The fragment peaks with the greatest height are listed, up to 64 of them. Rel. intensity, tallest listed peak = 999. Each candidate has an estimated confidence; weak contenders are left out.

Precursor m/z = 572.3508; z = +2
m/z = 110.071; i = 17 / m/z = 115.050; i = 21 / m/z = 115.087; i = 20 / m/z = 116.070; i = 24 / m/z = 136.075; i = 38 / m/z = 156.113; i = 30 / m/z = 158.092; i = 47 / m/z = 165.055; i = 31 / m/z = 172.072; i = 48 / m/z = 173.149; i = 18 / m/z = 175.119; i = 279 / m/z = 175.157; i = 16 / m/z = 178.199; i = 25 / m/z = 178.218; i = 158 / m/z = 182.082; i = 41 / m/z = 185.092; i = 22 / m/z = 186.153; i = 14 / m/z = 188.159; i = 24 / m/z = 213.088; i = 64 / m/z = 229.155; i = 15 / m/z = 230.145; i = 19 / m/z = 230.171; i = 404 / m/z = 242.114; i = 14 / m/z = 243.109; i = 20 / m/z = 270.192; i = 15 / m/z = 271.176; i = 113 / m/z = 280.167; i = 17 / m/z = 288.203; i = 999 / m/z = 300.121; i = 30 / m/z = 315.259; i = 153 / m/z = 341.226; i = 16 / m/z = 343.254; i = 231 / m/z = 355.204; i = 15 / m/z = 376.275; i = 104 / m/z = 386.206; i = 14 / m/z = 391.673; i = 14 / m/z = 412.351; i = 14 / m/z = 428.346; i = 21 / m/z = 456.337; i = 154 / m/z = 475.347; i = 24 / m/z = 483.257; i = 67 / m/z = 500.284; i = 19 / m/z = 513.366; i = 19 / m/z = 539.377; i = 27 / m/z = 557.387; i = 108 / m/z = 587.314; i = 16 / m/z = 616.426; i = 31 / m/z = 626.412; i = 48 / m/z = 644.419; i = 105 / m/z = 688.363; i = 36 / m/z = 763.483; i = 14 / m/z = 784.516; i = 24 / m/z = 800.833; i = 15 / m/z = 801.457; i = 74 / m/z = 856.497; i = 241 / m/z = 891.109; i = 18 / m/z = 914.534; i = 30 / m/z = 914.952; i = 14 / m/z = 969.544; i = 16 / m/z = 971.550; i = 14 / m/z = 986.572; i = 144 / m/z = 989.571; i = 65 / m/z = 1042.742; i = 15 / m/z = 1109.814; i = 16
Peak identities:
| m/z | ion |
|---|---|
| 175.12 | y1 |
| 288.20 | y2 |
| 688.36 | y6 |
| 343.25 | b1 |
| 456.34 | b2 |
| 856.50 | b6 |
| 158.09 | y1-NH3 |
| 270.19 | y2-H2O |
| 271.18 | y2-NH3 |
| 315.26 | a1 |
| 428.35 | a2 |
| 185.09 | internal-SP |
| 230.17 | whole tag |
Best match: [TMT6plex]-LLSPESLR
Conf.: 0.80

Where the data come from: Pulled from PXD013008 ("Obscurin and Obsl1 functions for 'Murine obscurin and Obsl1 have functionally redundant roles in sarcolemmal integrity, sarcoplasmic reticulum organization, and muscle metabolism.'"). Derived from Mus musculus. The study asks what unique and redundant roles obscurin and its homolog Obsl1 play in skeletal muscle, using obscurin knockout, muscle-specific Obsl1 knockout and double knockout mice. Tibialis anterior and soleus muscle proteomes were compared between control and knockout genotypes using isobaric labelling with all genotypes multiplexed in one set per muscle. The enzyme used for digestion was trypsin. Instrument used: LTQ Orbitrap Elite. Fragmentation used: HCD.